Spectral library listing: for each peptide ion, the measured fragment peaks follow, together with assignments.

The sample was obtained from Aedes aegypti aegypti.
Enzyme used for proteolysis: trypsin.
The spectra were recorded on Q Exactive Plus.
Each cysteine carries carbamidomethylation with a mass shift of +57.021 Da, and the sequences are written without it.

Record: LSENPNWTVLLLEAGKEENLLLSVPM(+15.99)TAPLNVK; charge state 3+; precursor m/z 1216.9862
120.0809 14; 126.0551 7; 129.1023 7 [y1-H2O]; 136.0757 6; 138.0549 9; 147.1127 6 [y1]; 168.0654 5; 173.1286 6 [a2];
183.1128 7 [b2-H2O]; 186.0749 4; 201.1232 10 [b2]; 204.0865 17; 212.1030 9 [int(NP)]; 244.0917 7 [int(EN)]; 312.1551 8 [b3-H2O]; 325.1870 5 [int(PLN)];
331.1237 9 [int(SEN)]; 360.2255 5 [y3]; 390.2010 4; 398.1807 6 [int(PNW)]; 417.1778 5 [int(PM(+15.99)TA)]; 444.2082 14 [b4]; 461.2376 4; 493.7704 21 [y9++];
562.2847 7; 570.3612 46 [y5]; 598.3024 5 [int(PNWTV)]; 638.2772 6 [b6-NH3]; 641.3985 8 [y6]; 655.3018 4 [b6]; 675.3676 6; 711.3819 5 [int(PNWTVL)];
742.4646 7; 824.3582 5 [b7-NH3]; 840.4325 6; 841.3812 7 [b7]; 871.4139 5; 902.4994 4; 905.5115 4; 922.5346 41 [y9-CH4SO];
968.5300 7 [y9-H2O]; 984.5009 9; 986.5331 100 [y9]; 1021.6069 5 [y10-CH4SO]; 1023.4750 4; 1041.5062 7 [b9]; 1085.6035 11 [y10]; 1097.5874 10;
1108.6406 11 [y11-CH4SO]; 1126.5947 4 [y21-NH3++]; 1136.5842 4 [b10-H2O]; 1137.5736 5; 1154.5887 6 [b10]; 1172.6348 25 [y11]; 1188.5833 6; 1210.6676 8;
1221.7229 6 [y12-CH4SO]; 1267.6893 5; 1285.7212 15 [y12]; 1304.7458 4 [y24++]; 1305.2200 5; 1398.8070 8 [y13]; 1405.2991 6; 1603.8680 10
Confidence in the match: 99%

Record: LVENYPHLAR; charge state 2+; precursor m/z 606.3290
102.0551 8 [immonium E]; 110.0715 30 [immonium H]; 120.0811 7; 129.1022 10; 130.0862 5; 136.0756 48 [immonium Y]; 147.1133 9; 173.0921 6;
175.1189 25 [y1]; 178.0863 3; 185.1646 100 [a2]; 199.1074 14; 201.0873 8; 201.1233 6 [int(VE-CO)]; 209.1026 4; 213.1593 41 [b2];
218.1494 5; 223.1074 16; 226.0818 6 [int(EN-H2O)]; 227.1018 13; 229.1185 5 [int(VE)]; 235.1186 17 [int(PH)]; 244.0917 14 [int(EN)]; 246.1557 15 [y2];
248.6515 2; 250.1188 6; 251.1020 7; 257.0922 9; 296.1236 5; 297.1806 10 [y5++]; 342.2030 6 [b3]; 343.1608 7 [int(VEN)];
359.2380 10 [y3]; 407.1567 5 [int(ENY)]; 427.2304 9; 427.7302 22; 452.2168 5; 456.2433 5 [b4]; 459.2670 10; 479.2726 2 [y4-NH3];
481.2314 8; 491.2477 6 [y8-H2O++]; 496.2989 8 [y4]; 548.2787 4; 549.7834 2 [y9++]; 550.2896 3 [y9++ isotope]; 558.3406 3; 576.3264 5 [y5-NH3];
591.3132 2; 593.3509 97 [y5]; 623.2689 2; 627.3544 21; 756.4099 29 [y6]; 808.3939 5; 849.3674 7; 853.4480 11;
854.4506 22; 870.4561 29 [y7]; 981.4812 6 [y8-H2O]; 982.4775 11 [y8-NH3]; 999.4990 69 [y8]; 999.7058 2; 1010.4625 6; 1098.5648 5 [y9]
Confidence in the match: 99%